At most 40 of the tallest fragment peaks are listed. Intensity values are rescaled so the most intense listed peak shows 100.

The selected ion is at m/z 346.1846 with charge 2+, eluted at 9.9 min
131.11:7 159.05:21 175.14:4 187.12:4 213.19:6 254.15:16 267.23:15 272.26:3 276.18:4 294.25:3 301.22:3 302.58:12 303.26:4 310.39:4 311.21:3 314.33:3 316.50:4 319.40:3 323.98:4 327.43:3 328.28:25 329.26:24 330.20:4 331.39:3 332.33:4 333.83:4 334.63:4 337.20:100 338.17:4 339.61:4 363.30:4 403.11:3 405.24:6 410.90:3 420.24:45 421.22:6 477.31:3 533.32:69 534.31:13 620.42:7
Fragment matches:
- 131.11: a2
- 159.05: b2
- 254.15: b3-H2O
- 267.23: y5++
- 272.26: b3
- 276.18: y2
- 301.22: a4
- 337.20: precursor-H2O++
- 363.30: y3
- 420.24: y4
- 421.22: y4 isotope
- 533.32: y5
- 534.31: y5 isotope
- 620.42: y6
Assignment: ASIGSEK, firm, 98%
Mods: none; Chemical formula: C28H50N8O12; Precursor error: -0.2 ppm; Intensity explained: 68%; Bonds covered: 5 of 6; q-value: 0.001

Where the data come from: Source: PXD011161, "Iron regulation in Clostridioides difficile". Derived from Clostridioides difficile 050-P50-2011. Proteins were proteolysed with trypsin. The spectra come from LTQ Orbitrap Elite, and fragmentation was by CID. Fragment m/z values are accurate only to about 0.5.